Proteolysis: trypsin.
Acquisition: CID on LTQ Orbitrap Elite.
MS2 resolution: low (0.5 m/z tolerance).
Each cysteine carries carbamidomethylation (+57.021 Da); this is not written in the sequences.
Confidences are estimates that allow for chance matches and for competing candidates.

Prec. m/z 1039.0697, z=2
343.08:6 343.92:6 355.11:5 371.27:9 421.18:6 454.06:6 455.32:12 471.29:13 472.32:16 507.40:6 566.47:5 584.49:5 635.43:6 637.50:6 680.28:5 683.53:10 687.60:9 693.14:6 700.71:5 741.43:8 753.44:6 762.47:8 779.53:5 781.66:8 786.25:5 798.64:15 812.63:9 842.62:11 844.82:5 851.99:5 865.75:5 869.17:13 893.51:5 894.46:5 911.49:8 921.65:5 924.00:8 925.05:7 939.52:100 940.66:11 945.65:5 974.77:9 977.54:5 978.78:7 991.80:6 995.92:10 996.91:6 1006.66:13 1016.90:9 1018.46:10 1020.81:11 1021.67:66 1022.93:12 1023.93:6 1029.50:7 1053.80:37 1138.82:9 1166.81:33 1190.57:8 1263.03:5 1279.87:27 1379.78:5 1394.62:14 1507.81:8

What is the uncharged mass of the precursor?
Neutral mass = 2 × (m/z − 1.00728) = 2076.125 Da.

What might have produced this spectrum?
  VLQNDIDLLNPPAELEKR: 0.99

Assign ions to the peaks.
y8 = 939.52 | y9 = 1053.80 | y10 = 1166.81 | y11 = 1279.87 | b7 = 798.64 | y12 = 1394.62 | b9-H2O = 1006.66 | y15 2+ = 869.17 | b4 = 455.32 | y7 = 842.62 | y8 isotope = 940.66 | b6 = 683.53 | b10 = 1138.82 | b8 = 911.49 | b7-NH3 = 781.66 | b8-NH3 = 894.46 | y8-H2O = 921.65 | b8-H2O = 893.51

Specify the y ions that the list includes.
y7, y8, y9, y10, y11, y12 and y15.

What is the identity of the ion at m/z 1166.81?
m/z 1166.81 = y10; the last 10 residues (LNPPAELEKR), charge 1+.